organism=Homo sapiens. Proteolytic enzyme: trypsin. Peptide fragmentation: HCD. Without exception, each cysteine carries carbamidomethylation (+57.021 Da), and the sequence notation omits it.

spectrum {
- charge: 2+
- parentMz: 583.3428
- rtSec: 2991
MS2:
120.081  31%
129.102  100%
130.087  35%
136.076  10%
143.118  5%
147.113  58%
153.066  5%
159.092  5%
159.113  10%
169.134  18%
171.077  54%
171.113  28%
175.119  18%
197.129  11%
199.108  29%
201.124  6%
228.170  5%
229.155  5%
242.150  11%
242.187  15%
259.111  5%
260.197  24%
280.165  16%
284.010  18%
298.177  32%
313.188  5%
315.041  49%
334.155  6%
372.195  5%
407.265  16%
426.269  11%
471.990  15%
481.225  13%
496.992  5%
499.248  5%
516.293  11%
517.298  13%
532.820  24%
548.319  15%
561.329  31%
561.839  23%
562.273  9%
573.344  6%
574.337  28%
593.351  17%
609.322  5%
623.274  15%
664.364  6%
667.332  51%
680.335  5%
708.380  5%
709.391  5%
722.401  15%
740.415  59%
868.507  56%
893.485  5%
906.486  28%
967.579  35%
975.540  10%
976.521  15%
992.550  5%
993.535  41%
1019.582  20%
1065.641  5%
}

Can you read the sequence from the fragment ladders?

The neutral mass is 1164.671 Da for the 2+ precursor at m/z 583.3428.

y series, read from the C-terminus, starting from water plus a proton (19.018):
y1 147.113: +128.095 = K
y2 260.197: +113.084 = L/I
y3 407.265: +147.068 = F
y4 593.351: +186.086 = W
y5 740.415: +147.064 = F
y6 868.507: +128.092 = K
y7 967.579: +99.072 = V
Gap from the last y ion to MH+: 198.10 = possibly P + T (order not shown)

b series, N-terminal end first, starting from the mass of a proton (1.007):
b2 199.108: +198.101 = possibly P + T (order not shown)
b3 298.177: +99.069 = V
b4 426.269: +128.092 = K
b5 573.344: +147.075 = F
b7 906.486: +333.142 = possibly F + W (order not shown)
b8 1019.582: +113.096 = L/I
Whole peptide (MH+, less water) minus the last b ion: 128.09 = K

What the steps support is <198.101>VKFWFLK; they leave the rest open. L is written for L/I.

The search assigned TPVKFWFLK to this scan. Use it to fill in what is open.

TP weighs 198.100, for the gap of 198.101.
Whole peptide: calculated 1164.670 Da, measured 1164.671.

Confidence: confident, 99%
Annotated peaks: 129.102 is y1-H2O, 740.415 is y5, 147.113 is y1, 868.507 is y6, 130.087 is y1-NH3, 967.579 is y7, 298.177 is b3, 120.081 is F immonium, 199.108 is b2, 906.486 is b7, 574.337 is p-H2O(2+), 171.113 is a2, 260.197 is y2, 532.820 is y8(2+), 1019.582 is b8, 169.134 is int. PV-CO, 593.351 is y4, 407.265 is y3, 280.165 is b3-H2O, 242.187 is y2-H2O, 481.225 is int. FWF, 197.129 is int. PV, 426.269 is b4, 334.155 is int. FW, 573.344 is b5, 609.322 is int. KFWF, 228.170 is int. VK, 159.092 is W immonium